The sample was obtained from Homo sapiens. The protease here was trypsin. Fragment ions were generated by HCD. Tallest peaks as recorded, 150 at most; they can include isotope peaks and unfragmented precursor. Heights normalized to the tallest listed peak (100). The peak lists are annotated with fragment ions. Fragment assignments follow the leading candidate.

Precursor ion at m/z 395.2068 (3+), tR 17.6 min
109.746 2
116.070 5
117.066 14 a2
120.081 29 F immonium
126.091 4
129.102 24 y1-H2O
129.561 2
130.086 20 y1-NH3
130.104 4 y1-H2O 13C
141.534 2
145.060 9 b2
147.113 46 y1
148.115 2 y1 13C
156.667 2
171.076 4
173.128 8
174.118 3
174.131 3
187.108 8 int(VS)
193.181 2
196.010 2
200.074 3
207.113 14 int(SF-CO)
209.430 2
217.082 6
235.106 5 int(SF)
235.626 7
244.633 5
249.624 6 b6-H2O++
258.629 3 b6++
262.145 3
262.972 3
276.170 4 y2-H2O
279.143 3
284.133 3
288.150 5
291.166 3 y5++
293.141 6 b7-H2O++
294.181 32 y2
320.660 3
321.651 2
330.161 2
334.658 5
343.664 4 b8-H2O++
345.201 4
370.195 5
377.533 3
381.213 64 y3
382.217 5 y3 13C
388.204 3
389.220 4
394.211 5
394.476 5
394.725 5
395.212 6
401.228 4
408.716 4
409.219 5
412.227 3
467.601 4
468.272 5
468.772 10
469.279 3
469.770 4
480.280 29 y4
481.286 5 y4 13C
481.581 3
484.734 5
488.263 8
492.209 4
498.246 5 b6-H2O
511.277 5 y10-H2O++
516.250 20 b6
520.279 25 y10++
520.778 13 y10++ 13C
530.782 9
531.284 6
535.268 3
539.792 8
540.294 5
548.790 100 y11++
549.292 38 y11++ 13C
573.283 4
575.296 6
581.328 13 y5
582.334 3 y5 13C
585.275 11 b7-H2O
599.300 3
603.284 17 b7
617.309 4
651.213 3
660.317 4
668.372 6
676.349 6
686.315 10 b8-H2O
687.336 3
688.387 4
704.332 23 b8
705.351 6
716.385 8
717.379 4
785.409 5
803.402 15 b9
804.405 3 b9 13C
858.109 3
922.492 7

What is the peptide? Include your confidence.
SGGRGTSTVSFK
Probability: 99%
Other contenders: nothing close

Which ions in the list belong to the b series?
b2, b6, b7, b8 and b9.

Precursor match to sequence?
Compared with the calculated m/z (395.2070), the error amounts to -0.6 ppm.

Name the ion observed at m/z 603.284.
The peak at m/z 603.284 is b7: the first 7 residues (SGGRGTS), charge 1+.